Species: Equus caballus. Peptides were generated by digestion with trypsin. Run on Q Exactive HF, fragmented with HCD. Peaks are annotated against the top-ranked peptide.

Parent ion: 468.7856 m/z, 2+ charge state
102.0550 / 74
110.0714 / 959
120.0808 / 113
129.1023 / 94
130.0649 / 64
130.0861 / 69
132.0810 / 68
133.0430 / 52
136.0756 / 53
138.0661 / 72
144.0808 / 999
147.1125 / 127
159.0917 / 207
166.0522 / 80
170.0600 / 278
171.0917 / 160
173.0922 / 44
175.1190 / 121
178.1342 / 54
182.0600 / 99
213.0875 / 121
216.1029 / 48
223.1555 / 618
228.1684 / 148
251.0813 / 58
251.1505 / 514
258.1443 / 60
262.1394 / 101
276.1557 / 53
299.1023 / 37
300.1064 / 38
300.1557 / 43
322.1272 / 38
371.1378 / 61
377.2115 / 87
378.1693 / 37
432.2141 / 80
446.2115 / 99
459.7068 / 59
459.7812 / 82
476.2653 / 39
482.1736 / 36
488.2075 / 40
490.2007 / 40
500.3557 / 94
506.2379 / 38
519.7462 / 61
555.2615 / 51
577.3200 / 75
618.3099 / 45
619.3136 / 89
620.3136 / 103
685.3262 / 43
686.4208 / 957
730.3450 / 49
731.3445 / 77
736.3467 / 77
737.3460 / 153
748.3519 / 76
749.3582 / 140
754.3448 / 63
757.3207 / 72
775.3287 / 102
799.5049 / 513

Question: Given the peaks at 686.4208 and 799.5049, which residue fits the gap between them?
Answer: Between the peaks lies a gap of 113.0841, matching leucine or isoleucine (L/I), for which the residue mass is 113.0841.

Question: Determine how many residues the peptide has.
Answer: The peptide is 8 residues long.

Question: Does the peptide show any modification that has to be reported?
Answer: No, none to report.

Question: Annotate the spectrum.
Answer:
175.1190	y1
500.3557	y4
686.4208	y6
799.5049	y7
251.1505	b2
223.1555	a2
459.7812	prec-H2O²⁺
300.1557	internal LGE
102.0550	immonium E
110.0714	immonium H

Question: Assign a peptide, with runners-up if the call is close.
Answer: HLGELVLR
Assignment confidence: 0.98
Also possible: nothing close

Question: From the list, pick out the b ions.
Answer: b2.

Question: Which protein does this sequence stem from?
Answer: Deoxyribonuclease-1-like 1 (DNASE1L1, F6QK77), residues 242 to 249.

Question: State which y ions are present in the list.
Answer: y1, y4, y6 and y7.

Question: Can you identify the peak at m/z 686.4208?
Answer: The signal at m/z 686.4208 is annotated y6: the last 6 residues (GELVLR), charge 1+.